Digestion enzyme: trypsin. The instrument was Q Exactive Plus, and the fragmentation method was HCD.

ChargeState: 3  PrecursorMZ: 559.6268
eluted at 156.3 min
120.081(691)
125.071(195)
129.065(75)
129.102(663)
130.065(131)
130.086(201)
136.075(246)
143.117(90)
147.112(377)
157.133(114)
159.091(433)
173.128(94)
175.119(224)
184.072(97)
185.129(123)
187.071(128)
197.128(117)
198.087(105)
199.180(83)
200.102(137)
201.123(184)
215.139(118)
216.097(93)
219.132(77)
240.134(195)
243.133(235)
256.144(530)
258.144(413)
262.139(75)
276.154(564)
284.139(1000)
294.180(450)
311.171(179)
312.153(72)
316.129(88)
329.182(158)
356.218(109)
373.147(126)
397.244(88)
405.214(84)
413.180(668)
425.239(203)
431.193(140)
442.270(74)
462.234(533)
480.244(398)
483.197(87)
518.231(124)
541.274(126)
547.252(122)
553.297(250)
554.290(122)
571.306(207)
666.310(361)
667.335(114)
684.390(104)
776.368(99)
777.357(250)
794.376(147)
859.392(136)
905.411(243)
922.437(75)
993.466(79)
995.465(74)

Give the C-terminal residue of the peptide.
Lysine (K)

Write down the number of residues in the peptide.
Length: 14 residues.

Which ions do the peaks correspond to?
y1 = 147.11 | y2 = 294.18 | y4 = 480.24 | y6 = 794.38 | y7 = 922.44 | b2 = 216.10 | b3 = 329.18 | b5 = 571.31 | b6 = 684.39 | y1-H2O = 129.10 | y1-NH3 = 130.09 | y3-H2O = 405.21 | y4-H2O = 462.23 | y6-H2O = 776.37 | y6-NH3 = 777.36 | y7-NH3 = 905.41 | b2-H2O = 198.09 | b3-H2O = 311.17 | b3-NH3 = 312.15 | b4-NH3 = 425.24 | b5-H2O = 553.30 | int. LA-CO = 157.13 | int. SI-CO = 173.13 | int. LA = 185.13 | int. GE = 187.07 | int. AQ = 200.10 | int. SI = 201.12 | int. LE-CO = 215.14 | int. LE = 243.13 | int. ILE = 356.22 | int. WGE = 373.15 | Imm-F = 120.08 | Imm-W = 159.09

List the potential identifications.
QSILELAQQWGEFK
Chance of being right: 99%

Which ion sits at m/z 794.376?
The m/z 794.376 peak is y6, meaning the last 6 residues (QWGEFK), charge 1+.